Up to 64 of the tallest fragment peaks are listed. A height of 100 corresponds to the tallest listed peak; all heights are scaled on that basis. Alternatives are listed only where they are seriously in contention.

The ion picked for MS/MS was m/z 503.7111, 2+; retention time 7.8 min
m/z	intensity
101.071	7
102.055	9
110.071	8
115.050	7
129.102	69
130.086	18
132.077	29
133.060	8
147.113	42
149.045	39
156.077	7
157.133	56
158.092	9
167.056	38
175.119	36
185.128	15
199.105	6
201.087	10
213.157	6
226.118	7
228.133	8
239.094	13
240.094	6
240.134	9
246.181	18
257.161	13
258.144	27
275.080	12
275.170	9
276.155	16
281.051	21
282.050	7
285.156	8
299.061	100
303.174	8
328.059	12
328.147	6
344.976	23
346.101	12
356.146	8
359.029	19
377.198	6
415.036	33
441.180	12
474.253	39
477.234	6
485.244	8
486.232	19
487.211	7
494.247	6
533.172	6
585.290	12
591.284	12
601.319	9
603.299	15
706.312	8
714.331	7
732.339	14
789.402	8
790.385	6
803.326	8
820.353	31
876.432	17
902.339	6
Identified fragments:
147.113	y1 +K
276.155	y2 +E
377.198	y3 +T
474.253	y4 +P
603.299	y5 +E
732.339	y6 +E
275.080	b2 +NC(+57.02)
533.172	b4 +EE
129.102	y1-H2O
130.086	y1-NH3
258.144	y2-H2O
585.290	y5-H2O
714.331	y6-H2O
328.147	internal-EPT
356.146	internal-EEP
102.055	E immonium
Matches:
1. NC(+57.02)EEPTEK	0.99
PTMs: carbamidomethylation on C2; Calculated monoisotopic mass: 1005.4073 Da; Error: +0.3 ppm; Bond coverage: 6 of 7; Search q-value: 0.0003; Protein match: Peroxiredoxin-6 (PRDX6, P30041); Location: 90-97; Species: Homo sapiens; Measured neutral mass: 1005.408 Da; Residues whose order the peaks leave open: N1-C2

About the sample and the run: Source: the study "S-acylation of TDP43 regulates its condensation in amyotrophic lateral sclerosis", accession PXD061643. The sample comes from Homo sapiens. Experimental condition: strain: SH-SY5Y; material: cells; genotype: TurboID-TDP43 C244A mutant; extract: streptavidin pull-down. Proteolysis: trypsin. MS instrument: Q Exactive | fragmentation: HCD.